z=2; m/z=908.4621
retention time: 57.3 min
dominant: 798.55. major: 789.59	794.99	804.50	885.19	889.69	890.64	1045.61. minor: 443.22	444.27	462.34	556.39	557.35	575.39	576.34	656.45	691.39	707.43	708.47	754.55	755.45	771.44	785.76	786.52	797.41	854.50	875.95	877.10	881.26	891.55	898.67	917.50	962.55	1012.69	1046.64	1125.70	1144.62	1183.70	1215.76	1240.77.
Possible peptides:
- NITGTNAVQILDSADGAR	0.90
Organism: Butyrivibrio fibrisolvens
Measured neutral mass: 1814.910 Da
Ions assigned: 576.34 y6+; 691.39 y7+; 754.55 b8-NH3+; 771.44 b8+; 794.99 y16++; 804.50 y8+; 917.50 y9+; 1012.69 b10+; 1045.61 y10+; 1046.64 y10+ 13C; 1125.70 b11+; 1144.62 y11+; 1215.76 y12+; 1240.77 b12+

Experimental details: Sample details: medium: YCFA medium. Enzyme: trypsin. MS2 fragmentation method: CID. Fragments were measured at unit resolution, so match them within 0.5 m/z.